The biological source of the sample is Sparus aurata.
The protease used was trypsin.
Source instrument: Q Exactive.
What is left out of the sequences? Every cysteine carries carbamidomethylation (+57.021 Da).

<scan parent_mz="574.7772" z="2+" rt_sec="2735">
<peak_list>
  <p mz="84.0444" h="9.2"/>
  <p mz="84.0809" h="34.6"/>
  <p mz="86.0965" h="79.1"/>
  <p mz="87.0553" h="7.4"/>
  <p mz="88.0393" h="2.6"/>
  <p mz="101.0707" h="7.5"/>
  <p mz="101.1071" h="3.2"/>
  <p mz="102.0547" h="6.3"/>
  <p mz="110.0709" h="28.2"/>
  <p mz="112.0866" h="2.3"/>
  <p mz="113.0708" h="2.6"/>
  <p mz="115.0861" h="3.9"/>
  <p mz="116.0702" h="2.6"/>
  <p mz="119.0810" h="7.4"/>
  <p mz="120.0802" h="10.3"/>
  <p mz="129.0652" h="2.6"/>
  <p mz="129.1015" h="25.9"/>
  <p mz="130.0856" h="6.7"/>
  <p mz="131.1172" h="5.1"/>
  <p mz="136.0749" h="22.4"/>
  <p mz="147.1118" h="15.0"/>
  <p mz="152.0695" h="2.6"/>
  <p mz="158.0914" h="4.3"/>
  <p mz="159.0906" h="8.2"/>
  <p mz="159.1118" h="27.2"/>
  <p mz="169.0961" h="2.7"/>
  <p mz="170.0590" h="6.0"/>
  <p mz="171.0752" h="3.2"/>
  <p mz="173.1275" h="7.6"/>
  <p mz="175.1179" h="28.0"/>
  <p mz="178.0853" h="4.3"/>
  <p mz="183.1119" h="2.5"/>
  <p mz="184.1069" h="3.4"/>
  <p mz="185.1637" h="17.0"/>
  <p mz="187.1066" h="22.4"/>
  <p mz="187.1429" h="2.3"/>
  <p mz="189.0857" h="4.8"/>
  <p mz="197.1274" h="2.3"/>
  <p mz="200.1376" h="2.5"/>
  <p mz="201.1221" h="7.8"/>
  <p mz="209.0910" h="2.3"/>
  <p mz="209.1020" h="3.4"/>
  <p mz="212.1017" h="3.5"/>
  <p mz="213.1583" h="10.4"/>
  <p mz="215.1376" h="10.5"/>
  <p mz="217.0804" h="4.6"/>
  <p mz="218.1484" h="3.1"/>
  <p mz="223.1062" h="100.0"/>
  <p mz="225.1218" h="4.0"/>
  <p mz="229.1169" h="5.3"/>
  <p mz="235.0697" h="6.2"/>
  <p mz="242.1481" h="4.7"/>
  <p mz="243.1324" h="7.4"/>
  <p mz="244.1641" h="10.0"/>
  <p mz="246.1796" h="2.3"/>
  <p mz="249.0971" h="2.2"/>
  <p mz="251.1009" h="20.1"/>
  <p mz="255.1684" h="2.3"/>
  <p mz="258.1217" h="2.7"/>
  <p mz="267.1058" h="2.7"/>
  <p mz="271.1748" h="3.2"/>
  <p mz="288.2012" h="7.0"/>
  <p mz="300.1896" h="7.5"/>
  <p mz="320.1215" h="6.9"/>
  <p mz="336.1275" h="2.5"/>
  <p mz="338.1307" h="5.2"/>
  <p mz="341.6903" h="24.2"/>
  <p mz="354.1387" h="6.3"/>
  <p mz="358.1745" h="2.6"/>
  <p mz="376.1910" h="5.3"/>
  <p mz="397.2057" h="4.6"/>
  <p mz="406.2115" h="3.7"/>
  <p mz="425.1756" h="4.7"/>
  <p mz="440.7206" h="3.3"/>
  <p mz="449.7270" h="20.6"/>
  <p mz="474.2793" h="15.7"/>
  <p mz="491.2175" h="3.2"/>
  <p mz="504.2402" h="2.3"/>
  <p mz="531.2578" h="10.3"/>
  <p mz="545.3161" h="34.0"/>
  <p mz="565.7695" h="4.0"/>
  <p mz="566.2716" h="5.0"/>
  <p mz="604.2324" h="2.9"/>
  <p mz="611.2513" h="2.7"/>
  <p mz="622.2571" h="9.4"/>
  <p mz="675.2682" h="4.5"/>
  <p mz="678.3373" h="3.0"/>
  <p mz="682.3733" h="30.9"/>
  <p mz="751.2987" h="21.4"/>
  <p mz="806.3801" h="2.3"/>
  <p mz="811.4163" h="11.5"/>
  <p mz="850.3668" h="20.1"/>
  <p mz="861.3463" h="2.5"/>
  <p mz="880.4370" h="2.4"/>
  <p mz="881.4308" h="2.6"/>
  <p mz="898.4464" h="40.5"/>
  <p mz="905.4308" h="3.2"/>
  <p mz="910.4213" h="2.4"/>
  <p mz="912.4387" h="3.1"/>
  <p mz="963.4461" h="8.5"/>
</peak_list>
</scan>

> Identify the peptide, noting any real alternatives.
SYSEHAWIR
Match probability: 99%

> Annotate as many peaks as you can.
- y1, 175.1179
- y2, 288.2012
- y3, 474.2793
- y4, 545.3161
- y5, 682.3733
- y5++, 341.6903
- y6, 811.4163
- y6++, 406.2115
- y7, 898.4464
- y7++, 449.7270
- y8++, 531.2578
- b2, 251.1009
- b3, 338.1307
- b5, 604.2324
- b6, 675.2682
- b7, 861.3463
- y1-NH3, 158.0914
- y2-NH3, 271.1748
- y6-H2O++, 397.2057
- y7-H2O, 880.4370
- y7-H2O++, 440.7206
- b3-H2O, 320.1215
- a2, 223.1062
- precursor-H2O++, 565.7695
- internal SE-CO, 189.0857
- internal HA, 209.1020
- internal SE, 217.0804
- internal EH-H2O, 249.0971
- internal AW, 258.1217
- internal EH, 267.1058
- internal SEH-H2O, 336.1275
- internal SEH, 354.1387
- internal SEHA, 425.1756
- Imm-E-H2O, 84.0444
- Imm-L/I, 86.0965
- Imm-E, 102.0547
- Imm-H, 110.0709
- Imm-R-NH3, 112.0866
- Imm-Y, 136.0749
- Imm-W, 159.0906
- precursor-H2O++ isotope, 566.2716

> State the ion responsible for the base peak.
That peak, m/z 223.1062, is a2: the first 2 residues (SY), charge 1+, minus CO.